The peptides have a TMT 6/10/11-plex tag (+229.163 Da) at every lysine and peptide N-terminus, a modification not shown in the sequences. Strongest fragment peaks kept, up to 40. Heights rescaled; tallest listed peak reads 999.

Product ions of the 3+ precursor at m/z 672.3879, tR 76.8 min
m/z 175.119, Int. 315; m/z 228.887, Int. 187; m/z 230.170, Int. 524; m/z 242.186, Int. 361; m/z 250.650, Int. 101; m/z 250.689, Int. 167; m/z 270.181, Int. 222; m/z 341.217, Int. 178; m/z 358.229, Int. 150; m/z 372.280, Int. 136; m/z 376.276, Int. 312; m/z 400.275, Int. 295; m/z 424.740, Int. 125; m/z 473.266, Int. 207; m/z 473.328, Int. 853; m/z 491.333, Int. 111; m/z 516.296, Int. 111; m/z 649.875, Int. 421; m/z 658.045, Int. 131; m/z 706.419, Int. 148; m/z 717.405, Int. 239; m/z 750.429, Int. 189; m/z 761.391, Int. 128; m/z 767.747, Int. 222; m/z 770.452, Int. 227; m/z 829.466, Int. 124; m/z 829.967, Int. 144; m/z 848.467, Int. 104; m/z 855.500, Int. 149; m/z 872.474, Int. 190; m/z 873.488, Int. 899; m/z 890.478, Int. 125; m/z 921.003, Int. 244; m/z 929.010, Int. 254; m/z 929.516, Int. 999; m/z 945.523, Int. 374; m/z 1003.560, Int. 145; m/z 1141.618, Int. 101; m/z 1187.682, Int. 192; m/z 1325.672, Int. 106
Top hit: QGTPVKNDLQVAMR (0.99)
Precursor error: +1.0 ppm; Cleavages seen: 7 of 13; Protein: DUF1149 domain-containing protein (BWR10_04110, A0A0E3CQS5); Taxon: Lacticaseibacillus rhamnosus; Measured neutral mass: 2014.142 Da
Assigned peaks: tag ion = 230.170; b8++ = 649.875; y1+ = 175.119; y6+ = 717.405; b10++ = 770.452; y11++ = 750.429; int(LQV) = 341.217; b1+ = 358.229; b12++ = 855.500; b9++ = 706.419; y13++ iso1 = 829.967; y13++ = 829.466; b3+ = 516.296

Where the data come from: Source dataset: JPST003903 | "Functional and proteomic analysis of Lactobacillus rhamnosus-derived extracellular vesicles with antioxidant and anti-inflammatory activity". The sample originates from Lacticaseibacillus rhamnosus. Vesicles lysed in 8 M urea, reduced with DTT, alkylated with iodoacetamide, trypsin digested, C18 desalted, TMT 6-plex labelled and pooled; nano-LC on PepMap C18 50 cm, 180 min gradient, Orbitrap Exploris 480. Proteolytic enzyme: trypsin. The spectra were recorded with HCD fragmentation.